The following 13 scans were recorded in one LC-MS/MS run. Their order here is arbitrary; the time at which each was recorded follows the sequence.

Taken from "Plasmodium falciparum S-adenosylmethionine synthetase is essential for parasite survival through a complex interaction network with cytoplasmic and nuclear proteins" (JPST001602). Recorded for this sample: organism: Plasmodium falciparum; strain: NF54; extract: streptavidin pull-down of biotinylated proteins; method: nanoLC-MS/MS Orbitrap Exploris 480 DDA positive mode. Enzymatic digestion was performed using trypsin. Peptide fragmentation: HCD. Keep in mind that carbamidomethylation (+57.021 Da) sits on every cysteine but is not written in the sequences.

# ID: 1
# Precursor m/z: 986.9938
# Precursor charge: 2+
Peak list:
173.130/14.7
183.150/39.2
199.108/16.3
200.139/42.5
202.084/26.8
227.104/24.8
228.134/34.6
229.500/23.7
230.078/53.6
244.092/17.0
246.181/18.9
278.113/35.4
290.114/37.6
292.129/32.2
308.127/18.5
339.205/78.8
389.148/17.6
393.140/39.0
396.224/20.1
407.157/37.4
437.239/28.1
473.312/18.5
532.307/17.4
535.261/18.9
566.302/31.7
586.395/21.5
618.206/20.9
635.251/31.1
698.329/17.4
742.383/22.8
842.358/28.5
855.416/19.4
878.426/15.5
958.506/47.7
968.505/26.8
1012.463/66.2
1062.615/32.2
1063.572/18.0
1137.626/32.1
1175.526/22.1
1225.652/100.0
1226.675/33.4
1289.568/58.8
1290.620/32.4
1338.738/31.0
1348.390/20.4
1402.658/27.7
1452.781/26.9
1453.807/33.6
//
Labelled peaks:
y2+: 246.181
y4+: 473.312
y5+: 586.395
y9+: 1062.615
y10+: 1225.652
y11+: 1338.738
y12+: 1452.781
b2+: 230.078
b3+: 393.140
b5+: 635.251
b5-NH3+: 618.206
a2+: 202.084
internal DYQ: 407.157
ID: NDYQNIYNNTFLNLVK, 99%
RT (min): 38.9

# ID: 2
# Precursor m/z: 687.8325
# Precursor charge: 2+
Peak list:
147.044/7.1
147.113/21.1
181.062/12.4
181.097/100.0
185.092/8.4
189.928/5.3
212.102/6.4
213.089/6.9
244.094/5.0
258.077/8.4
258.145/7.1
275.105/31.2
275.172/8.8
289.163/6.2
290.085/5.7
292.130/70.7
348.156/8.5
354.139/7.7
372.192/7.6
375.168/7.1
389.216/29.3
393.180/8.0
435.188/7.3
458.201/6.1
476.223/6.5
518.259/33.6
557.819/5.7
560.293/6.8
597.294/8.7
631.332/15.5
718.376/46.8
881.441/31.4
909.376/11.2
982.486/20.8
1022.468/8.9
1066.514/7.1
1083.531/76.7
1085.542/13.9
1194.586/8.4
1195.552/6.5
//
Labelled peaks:
y1+: 147.113
y2+: 275.172
y3+: 389.216
y4+: 518.259
y6+: 718.376
y7+: 881.441
y8+: 982.486
y9+: 1083.531
b2+: 292.130
b3+: 393.180
y2-NH3+: 258.145
y3-NH3+: 372.192
y9-NH3+: 1066.514
y10-H2O++: 597.294
b2-NH3+: 275.105
b3-H2O+: 375.168
internal EN: 244.094
ID: YQTTYSIENQK, 99%
RT (min): 19.3

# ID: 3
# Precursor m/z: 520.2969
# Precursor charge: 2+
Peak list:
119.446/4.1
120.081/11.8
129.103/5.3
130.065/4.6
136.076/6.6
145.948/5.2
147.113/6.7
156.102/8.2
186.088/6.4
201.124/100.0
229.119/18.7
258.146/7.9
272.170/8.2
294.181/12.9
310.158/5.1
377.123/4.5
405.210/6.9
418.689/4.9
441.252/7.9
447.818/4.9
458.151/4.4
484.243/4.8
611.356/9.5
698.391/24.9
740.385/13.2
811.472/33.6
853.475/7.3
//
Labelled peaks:
y1+: 147.113
y2+: 294.181
y3+: 441.252
y5+: 611.356
y6+: 698.391
y7+: 811.472
b2+: 229.119
y1-H2O+: 129.103
a2+: 201.124
internal LSG: 258.146
Imm-F: 120.081
ID: DILSGLFFK, 99%
RT (min): 42.9

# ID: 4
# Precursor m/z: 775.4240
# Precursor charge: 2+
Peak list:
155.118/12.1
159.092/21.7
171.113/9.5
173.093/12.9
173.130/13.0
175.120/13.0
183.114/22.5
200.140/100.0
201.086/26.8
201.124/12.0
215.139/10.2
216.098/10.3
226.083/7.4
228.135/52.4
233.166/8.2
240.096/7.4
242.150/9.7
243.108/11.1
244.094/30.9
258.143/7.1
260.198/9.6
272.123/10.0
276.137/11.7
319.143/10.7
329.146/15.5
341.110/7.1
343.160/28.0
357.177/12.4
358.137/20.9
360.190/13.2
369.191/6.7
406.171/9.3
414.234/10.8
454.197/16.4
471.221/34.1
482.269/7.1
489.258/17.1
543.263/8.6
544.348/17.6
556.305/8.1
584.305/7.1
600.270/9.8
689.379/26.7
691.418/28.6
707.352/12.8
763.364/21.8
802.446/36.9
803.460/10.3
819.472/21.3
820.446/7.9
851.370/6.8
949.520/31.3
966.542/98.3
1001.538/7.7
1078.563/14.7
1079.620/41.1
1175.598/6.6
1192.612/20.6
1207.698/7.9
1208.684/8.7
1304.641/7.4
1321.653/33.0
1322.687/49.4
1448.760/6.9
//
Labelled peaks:
y2+: 260.198
y5+: 544.348
y6+: 691.418
y7+: 819.472
y8+: 966.542
y9+: 1079.620
y10+: 1207.698
b2+: 228.135
b3+: 343.160
b4+: 471.221
b5+: 584.305
y7-NH3+: 802.446
y8-NH3+: 949.520
b4-NH3+: 454.197
a2+: 200.140
internal DQ-CO: 216.098
internal QI: 242.150
internal DQ: 244.094
internal FQ: 276.137
internal FGN: 319.143
internal DQI: 357.177
internal NDQ: 358.137
ID: INDQIFQFGNIIK, 99%
RT (min): 39.3

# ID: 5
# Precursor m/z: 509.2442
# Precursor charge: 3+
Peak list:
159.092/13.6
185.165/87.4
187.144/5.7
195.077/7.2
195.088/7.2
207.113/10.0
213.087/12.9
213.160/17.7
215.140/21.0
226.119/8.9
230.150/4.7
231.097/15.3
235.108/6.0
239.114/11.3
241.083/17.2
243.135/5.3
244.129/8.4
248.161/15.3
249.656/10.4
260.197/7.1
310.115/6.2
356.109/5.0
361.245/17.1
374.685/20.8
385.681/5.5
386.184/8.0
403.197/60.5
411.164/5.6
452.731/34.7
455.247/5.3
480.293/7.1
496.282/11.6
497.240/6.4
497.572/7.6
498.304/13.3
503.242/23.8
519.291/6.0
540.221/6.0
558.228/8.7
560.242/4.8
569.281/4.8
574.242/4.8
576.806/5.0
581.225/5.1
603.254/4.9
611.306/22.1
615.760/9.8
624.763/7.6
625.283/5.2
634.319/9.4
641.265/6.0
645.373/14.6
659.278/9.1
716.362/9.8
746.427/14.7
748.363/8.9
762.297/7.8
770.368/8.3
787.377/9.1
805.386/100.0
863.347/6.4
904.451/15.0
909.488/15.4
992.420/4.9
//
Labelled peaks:
y2+: 260.197
y3+: 361.245
y4+: 498.304
y4++: 249.656
y5+: 645.373
y6+: 746.427
y7+: 909.488
y7++: 455.247
y8++: 519.291
y9++: 576.806
y10++: 634.319
y4-H2O+: 480.293
b2-H2O+: 241.083
b3-H2O+: 356.109
b6-H2O+: 762.297
b7-H2O+: 863.347
b9-H2O++: 574.242
b10-H2O++: 624.763
a2+: 231.097
p-H2O+++: 503.242
internal TFH: 386.184
ID: EEDDKYTFHTLK, 99%
RT (min): 20.1

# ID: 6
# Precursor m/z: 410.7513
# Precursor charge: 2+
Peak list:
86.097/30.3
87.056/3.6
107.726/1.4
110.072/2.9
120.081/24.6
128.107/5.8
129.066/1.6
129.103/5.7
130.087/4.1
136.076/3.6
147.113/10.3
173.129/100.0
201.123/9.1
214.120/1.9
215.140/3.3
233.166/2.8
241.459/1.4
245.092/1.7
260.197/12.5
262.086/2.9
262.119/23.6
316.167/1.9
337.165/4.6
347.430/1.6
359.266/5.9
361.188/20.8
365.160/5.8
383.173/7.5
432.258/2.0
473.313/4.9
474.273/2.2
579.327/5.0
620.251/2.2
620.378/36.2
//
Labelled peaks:
y1+: 147.113
y2+: 260.197
y3+: 359.266
y4+: 473.313
y5+: 620.378
b2+: 201.123
y1-H2O+: 129.103
y1-NH3+: 130.087
a2+: 173.129
internal NV: 214.120
internal FN: 262.119
internal FNV: 361.188
internal IFNV: 474.273
Imm-L/I: 86.097
Imm-N: 87.056
Imm-F: 120.081
ID: SIFNVLK, 99%
RT (min): 32.5

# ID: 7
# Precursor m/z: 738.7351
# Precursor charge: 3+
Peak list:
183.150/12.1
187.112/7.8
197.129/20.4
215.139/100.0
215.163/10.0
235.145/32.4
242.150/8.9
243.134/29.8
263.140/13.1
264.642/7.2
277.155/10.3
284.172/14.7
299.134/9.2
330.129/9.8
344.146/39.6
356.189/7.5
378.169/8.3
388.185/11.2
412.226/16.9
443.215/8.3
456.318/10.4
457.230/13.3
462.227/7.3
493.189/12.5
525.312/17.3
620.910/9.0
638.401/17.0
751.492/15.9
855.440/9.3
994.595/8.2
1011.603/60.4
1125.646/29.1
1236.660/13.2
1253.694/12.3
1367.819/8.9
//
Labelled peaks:
y2+: 284.172
y3+: 412.226
y4+: 525.312
y5+: 638.401
y6+: 751.492
y8+: 1011.603
y9+: 1125.646
y10+: 1253.694
b2+: 243.134
y10-NH3+: 1236.660
b3-H2O+: 388.185
a2+: 215.139
internal YV-CO: 235.145
internal LQ: 242.150
internal YV: 263.140
internal IY: 277.155
internal VDD: 330.129
internal DDL: 344.146
internal YVD: 378.169
internal VDDL: 443.215
internal DDLL: 457.230
ID: EIYVDDLLQNPYLLLQHK, 99%
RT (min): 42.5

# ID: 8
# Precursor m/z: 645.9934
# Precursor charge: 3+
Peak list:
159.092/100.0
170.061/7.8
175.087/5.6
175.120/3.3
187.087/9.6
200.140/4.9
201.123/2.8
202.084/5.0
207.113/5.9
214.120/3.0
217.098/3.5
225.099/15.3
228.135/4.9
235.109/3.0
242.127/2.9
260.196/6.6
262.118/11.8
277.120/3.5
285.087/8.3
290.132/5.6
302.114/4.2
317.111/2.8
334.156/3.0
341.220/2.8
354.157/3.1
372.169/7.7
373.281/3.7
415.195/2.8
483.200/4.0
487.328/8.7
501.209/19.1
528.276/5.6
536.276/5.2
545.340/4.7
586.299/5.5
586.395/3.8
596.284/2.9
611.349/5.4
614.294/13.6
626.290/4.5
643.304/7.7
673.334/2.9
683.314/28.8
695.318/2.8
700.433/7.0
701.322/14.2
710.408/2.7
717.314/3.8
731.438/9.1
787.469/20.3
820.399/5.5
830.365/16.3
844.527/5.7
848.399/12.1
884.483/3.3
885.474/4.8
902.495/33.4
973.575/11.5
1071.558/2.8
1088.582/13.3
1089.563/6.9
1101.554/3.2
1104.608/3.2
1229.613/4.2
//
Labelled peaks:
y2+: 260.196
y3+: 373.281
y4+: 487.328
y5+: 586.395
y6+: 700.433
y7+: 787.469
y8+: 902.495
y9+: 1088.582
b2+: 225.099
b3+: 372.169
b4+: 501.209
b5+: 614.294
b6+: 701.322
b7+: 848.399
y8-H2O+: 884.483
y8-NH3+: 885.474
y9-NH3+: 1071.558
y9-NH3++: 536.276
b3-H2O+: 354.157
b4-H2O+: 483.200
b5-H2O+: 596.284
b6-H2O+: 683.314
b14-NH3++: 830.365
a5+: 586.299
a6+: 673.334
a7+: 820.399
internal NL-CO: 200.140
internal IS: 201.123
internal SN: 202.084
internal SF-CO: 207.113
internal NV: 214.120
internal SF-H2O: 217.098
internal NL: 228.135
internal SF: 235.109
internal FE: 277.120
internal WD: 302.114
internal DSN: 317.111
internal FW: 334.156
internal NLI: 341.220
internal SNVN: 415.195
Imm-W: 159.092
ID: HSFEISFWDSNVNLIK, 99%
RT (min): 38.5

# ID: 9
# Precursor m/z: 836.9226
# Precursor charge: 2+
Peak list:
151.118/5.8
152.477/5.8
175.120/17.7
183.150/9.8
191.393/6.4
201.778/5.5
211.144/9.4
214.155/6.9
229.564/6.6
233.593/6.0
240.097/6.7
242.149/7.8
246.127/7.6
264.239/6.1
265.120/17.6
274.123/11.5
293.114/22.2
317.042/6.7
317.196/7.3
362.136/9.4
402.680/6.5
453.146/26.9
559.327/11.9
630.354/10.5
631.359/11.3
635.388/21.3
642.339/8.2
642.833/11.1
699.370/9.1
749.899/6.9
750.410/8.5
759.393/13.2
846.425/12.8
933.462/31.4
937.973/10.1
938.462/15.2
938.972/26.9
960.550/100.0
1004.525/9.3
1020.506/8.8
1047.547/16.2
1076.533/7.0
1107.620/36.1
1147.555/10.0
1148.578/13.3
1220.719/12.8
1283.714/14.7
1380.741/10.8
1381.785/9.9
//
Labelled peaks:
y1+: 175.120
y5+: 635.388
y6+: 750.410
y8+: 960.550
y9+: 1107.620
y10+: 1220.719
y11+: 1380.741
b2+: 293.114
b3+: 453.146
a2+: 265.120
internal PI-CO: 183.150
internal PI: 211.144
internal CL-CO: 246.127
internal CL: 274.123
ID: YECLFPIDLSFLR, 99%
RT (min): 47.2

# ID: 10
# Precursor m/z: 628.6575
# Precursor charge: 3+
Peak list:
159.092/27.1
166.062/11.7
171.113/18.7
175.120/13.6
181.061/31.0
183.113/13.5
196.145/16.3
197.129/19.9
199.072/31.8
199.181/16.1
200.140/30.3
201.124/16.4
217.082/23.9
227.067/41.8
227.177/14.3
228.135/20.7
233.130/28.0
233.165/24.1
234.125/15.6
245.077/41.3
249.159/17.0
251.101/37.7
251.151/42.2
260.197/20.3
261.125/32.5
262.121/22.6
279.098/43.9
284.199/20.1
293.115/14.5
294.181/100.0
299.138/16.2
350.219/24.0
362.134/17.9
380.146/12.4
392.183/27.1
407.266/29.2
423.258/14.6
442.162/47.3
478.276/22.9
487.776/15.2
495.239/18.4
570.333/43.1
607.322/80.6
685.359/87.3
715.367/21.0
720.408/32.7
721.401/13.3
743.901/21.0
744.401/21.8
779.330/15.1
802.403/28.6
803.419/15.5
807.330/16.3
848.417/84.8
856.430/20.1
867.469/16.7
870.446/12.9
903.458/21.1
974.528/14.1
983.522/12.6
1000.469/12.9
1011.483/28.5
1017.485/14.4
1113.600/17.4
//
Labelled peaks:
y2+: 260.197
y3+: 423.258
y5+: 715.367
y6+: 802.403
y7+: 903.458
y8+: 1017.485
b2+: 251.151
b3+: 350.219
b4+: 478.276
b5+: 607.322
b6+: 720.408
b7+: 867.469
y8-NH3+: 1000.469
internal SYE-H2O: 362.134
internal SYE: 380.146
ID: LHVQEIFNTSYEYLK, 99%
Looks chimeric with: EDYYDYLFK (2+), giving b2+ 245.077, y2+ 294.181, y3+ 407.266, y4+ 570.333, y5+ 685.359, y6+ 848.417, y7+ 1011.483
RT (min): 33.8

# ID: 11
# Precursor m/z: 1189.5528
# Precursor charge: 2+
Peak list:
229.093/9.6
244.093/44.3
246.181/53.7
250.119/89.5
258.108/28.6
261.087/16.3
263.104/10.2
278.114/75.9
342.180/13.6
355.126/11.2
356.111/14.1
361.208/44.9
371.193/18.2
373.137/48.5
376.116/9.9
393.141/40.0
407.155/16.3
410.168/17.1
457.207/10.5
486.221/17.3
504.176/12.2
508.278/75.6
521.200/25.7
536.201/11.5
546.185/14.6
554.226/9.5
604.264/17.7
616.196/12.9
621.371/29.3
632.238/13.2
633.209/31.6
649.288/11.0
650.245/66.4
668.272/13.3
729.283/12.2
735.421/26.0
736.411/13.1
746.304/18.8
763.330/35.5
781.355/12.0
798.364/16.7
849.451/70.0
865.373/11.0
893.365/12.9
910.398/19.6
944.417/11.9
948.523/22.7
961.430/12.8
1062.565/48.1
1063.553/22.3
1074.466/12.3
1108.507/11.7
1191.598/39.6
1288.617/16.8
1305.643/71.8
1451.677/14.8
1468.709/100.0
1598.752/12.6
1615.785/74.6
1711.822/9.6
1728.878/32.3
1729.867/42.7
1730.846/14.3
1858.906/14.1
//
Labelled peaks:
y2+: 246.181
y3+: 361.208
y4+: 508.278
y5+: 621.371
y7+: 849.451
y8+: 948.523
y9+: 1062.565
y10+: 1191.598
y11+: 1305.643
y12+: 1468.709
y13+: 1615.785
y14+: 1728.878
b2+: 278.114
b3+: 393.141
b4+: 521.200
b5+: 650.245
b6+: 763.330
b7+: 910.398
y11-NH3+: 1288.617
y12-NH3+: 1451.677
y13-NH3+: 1598.752
y14-NH3+: 1711.822
b2-NH3+: 261.087
b3-NH3+: 376.116
b4-NH3+: 504.176
b5-H2O+: 632.238
b5-NH3+: 633.209
b6-NH3+: 746.304
b7-NH3+: 893.365
a2+: 250.119
internal NN: 229.093
internal DQ: 244.093
internal QE: 258.108
internal FD: 263.104
internal NNI: 342.180
internal DQE-H2O: 355.126
internal QEL: 371.193
internal DQE: 373.137
internal YDQ: 407.155
internal NENV: 457.207
internal DQEL: 486.221
internal YDQE: 536.201
internal FYNE: 554.226
y14+ 13C: 1729.867
ID: NYDQELFYNENVNNIFDVK, 99%
RT (min): 38.2

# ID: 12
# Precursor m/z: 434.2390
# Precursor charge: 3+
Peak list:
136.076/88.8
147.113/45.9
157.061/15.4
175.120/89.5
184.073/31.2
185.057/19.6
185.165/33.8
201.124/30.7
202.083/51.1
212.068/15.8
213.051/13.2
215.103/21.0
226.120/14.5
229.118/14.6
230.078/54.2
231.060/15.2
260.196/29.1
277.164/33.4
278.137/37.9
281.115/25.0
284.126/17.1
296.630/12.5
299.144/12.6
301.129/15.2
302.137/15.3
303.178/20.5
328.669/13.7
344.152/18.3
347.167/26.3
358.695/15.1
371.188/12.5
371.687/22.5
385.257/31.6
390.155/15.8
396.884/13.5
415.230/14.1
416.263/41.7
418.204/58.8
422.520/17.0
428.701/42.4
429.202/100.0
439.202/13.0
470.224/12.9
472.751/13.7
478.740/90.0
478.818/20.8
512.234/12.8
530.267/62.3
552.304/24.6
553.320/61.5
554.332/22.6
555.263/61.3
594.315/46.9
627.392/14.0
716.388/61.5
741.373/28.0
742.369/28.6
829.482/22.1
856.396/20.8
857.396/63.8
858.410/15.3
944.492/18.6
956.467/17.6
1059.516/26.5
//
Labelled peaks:
y1+: 175.120
y2+: 303.178
y3+: 416.263
y4+: 553.320
y4++: 277.164
y5+: 716.388
y5++: 358.695
y6+: 829.482
y7+: 944.492
y7++: 472.751
y8+: 1059.516
y8++: 530.267
y9++: 594.315
Imm-Y: 136.076
ID: IKDDIYHIQR, 99%
Looks chimeric with: NDIVDSVHAGDR (3+), giving b2+ 230.078, y3+ 347.167, y4+ 418.204, y5+ 555.263, y8+ 856.396
RT (min): 19.3

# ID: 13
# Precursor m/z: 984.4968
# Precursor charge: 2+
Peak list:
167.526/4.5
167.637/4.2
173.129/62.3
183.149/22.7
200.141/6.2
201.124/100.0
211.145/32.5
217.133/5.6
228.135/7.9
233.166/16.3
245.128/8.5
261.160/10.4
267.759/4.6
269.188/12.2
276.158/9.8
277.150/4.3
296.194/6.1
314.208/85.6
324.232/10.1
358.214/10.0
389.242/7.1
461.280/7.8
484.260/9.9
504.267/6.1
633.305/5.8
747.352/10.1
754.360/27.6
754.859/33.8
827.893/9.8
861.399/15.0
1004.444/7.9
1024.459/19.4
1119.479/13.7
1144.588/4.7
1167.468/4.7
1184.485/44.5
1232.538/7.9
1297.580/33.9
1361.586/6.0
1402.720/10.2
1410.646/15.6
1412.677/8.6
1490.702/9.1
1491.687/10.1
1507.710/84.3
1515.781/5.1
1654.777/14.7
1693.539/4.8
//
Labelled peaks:
y2+: 276.158
y3+: 389.242
y4+: 504.267
y5+: 633.305
y6+: 747.352
y7+: 861.399
y8+: 1024.459
y9+: 1184.485
y10+: 1297.580
y11+: 1410.646
y12+: 1507.710
y12++: 754.360
y13+: 1654.777
y13++: 827.893
b2+: 201.124
b3+: 314.208
b4+: 461.280
y9-NH3+: 1167.468
y12-NH3+: 1490.702
b3-H2O+: 296.194
a2+: 173.129
internal PL-CO: 183.149
internal PL: 211.145
internal FP-CO: 217.133
internal IF-CO: 233.166
internal FP: 245.128
internal IF: 261.160
internal IFP: 358.214
internal PLLC: 484.260
y12++ 13C: 754.859
ID: SIIFPLLCYNNEDIEK, 99%
RT (min): 42.0